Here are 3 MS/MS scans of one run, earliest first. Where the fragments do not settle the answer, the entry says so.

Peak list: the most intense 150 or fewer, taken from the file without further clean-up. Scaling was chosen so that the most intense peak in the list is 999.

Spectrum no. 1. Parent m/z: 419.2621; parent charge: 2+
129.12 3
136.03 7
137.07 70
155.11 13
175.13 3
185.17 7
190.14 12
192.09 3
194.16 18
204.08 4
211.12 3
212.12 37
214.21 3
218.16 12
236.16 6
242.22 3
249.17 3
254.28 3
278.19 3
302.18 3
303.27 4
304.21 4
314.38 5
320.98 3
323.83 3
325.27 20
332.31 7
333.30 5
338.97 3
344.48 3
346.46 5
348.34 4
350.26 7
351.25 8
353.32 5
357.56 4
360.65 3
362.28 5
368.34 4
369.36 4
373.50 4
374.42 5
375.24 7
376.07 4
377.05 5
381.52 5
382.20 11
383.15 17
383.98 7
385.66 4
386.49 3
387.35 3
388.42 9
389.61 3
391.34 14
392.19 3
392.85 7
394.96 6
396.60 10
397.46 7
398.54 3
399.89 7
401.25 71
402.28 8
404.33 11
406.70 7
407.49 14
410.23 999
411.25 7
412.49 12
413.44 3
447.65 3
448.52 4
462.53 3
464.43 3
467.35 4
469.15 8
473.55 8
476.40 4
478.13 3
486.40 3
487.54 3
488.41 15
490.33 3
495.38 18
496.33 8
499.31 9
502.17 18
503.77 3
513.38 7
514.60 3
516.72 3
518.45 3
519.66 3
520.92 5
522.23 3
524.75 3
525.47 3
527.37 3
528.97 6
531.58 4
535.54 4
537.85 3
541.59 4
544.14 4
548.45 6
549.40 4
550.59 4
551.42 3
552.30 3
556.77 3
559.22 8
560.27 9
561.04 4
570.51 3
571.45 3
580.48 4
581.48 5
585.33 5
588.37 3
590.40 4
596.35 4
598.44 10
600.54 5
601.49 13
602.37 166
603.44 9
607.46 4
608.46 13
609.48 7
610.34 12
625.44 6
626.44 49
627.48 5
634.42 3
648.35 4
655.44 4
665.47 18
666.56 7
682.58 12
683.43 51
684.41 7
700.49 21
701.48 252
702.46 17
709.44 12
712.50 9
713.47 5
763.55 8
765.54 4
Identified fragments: y2 212.12 | y3 325.27 | y5 602.37 | y6 701.48 | b5 626.44 | b6 683.43 | y1-H2O 137.07 | precursor-H2O²⁺ 410.23 | y5 iso1 603.44 | b5 iso1 627.48 | b6 iso1 684.41 | y6 iso1 702.46
Proposed peptides: {"K[Label:13C(6)15N(2)]VNYIGK[Label:13C(6)15N(2)]": "confident"}
Formula: C26[13C]12H64N6[15N]4O10
Organism: Staphylococcus aureus
Order taken from the database: N3-Y4

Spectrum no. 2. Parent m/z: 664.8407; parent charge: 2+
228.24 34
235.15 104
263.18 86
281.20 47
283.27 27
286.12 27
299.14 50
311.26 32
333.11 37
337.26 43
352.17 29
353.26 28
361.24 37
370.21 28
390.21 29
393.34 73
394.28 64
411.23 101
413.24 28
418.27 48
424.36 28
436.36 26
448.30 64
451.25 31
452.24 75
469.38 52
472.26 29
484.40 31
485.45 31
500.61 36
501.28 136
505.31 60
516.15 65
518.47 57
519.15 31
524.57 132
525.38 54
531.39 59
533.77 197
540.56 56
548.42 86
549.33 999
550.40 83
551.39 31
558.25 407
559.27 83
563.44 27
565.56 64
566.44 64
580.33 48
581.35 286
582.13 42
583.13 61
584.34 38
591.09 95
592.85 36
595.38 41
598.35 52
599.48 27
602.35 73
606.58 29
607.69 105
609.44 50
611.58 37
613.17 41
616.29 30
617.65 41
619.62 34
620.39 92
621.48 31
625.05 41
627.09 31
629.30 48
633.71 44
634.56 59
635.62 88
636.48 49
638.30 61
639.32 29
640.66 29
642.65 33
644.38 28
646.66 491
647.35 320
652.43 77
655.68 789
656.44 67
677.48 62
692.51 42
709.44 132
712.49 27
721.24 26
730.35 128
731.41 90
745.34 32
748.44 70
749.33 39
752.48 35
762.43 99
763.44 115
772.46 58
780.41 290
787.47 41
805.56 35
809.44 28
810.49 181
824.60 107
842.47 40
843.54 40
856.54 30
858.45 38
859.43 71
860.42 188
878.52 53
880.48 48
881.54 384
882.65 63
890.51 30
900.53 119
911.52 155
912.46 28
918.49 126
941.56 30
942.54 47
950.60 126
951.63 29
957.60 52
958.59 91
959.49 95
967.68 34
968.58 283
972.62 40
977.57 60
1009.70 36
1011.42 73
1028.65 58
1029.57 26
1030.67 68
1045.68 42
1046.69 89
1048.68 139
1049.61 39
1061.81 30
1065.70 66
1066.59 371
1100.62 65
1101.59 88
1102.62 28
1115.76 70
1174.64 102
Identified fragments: y4 452.24 | y5 549.33 | y6 677.48 | y7 824.60 | y8 881.54 | y10 1066.59 | y10²⁺ 533.77 | b2 263.18 | b4 448.30 | b5 505.31 | b6 652.43 | b7 780.41 | b11 1174.64 | y3-H2O 337.26 | y5-H2O 531.39 | b7-H2O 762.43 | b7-NH3 763.44 | b8-H2O 859.43 | b8-NH3 860.42 | a2 235.15 | precursor-H2O²⁺ 655.68 | y5 iso1 550.40 | y8 iso1 882.65
Proposed peptides: {"YVGQGFQPPAEK[Label:13C(6)15N(2)]": "confident"}
Formula: C55[13C]6H89N13[15N]2O18
Order taken from the database: Y1-V2, G3-Q4, P9-E11

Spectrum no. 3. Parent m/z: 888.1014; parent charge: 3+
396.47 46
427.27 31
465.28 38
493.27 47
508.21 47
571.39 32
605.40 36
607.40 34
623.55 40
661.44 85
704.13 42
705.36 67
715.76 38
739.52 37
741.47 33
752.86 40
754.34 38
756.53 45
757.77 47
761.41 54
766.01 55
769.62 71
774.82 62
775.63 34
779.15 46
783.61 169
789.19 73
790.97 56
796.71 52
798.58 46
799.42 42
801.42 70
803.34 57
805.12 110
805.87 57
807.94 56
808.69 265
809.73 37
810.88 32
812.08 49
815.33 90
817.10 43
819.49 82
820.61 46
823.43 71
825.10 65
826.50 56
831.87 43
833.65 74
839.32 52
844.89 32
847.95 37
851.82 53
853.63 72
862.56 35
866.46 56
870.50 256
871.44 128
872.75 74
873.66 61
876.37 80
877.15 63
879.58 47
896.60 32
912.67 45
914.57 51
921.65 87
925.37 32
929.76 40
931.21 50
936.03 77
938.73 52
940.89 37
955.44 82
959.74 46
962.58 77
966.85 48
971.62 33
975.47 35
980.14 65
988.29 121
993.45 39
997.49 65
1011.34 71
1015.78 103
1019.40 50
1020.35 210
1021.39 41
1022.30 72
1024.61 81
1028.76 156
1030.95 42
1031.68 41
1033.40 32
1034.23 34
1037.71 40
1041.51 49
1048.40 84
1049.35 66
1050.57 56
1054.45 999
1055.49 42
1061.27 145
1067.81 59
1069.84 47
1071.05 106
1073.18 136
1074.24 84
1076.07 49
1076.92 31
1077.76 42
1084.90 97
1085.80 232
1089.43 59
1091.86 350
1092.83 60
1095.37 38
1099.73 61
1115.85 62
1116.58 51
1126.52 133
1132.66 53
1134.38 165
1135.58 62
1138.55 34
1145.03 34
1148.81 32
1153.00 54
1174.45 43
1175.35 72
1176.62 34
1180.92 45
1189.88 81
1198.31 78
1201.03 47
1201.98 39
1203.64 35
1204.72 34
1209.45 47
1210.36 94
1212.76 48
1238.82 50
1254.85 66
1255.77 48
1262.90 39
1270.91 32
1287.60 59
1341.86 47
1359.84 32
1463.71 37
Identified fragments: y7 808.69 | y8 921.65 | y16²⁺ 955.44 | y17²⁺ 1028.76 | b6 754.34 | b17²⁺ or y17-NH3²⁺ 1020.35 | y7 iso1 809.73
Proposed peptides: {"VYNTEFEMQQDLNELGQNLQLK[Label:13C(6)15N(2)]": "leaning"}

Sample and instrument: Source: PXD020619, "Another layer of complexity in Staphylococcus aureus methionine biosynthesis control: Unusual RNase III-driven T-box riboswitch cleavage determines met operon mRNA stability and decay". Source species: Staphylococcus aureus subsp. aureus str. Newman. enzyme=trypsin. Ion dissociation was performed by CID. MS2 resolution: low (0.5 m/z tolerance).